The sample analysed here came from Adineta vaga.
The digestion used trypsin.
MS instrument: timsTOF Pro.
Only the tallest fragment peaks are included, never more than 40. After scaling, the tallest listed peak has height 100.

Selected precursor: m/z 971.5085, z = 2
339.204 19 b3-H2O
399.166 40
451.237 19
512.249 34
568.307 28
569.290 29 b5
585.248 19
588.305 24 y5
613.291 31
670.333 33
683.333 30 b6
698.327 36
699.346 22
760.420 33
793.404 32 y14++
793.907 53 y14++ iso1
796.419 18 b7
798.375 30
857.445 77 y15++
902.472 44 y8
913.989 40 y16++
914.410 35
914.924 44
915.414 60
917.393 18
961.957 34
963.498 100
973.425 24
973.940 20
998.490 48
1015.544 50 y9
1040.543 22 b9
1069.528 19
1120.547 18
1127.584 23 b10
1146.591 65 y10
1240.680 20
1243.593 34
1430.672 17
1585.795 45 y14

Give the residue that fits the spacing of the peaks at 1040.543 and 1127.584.
That is a gap of 87.041, so it matches serine (S) (residue mass 87.032).

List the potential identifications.
DIKPDNIMLSININGER - 99%

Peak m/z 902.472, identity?
The peak at m/z 902.472 belongs to y8, i.e. the last 8 residues (SININGER), charge 1+.

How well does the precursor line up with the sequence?
Compared with the calculated m/z (971.5068), the error amounts to +1.8 ppm.

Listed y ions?
y5, y8, y9, y10, y14, y15 and y16.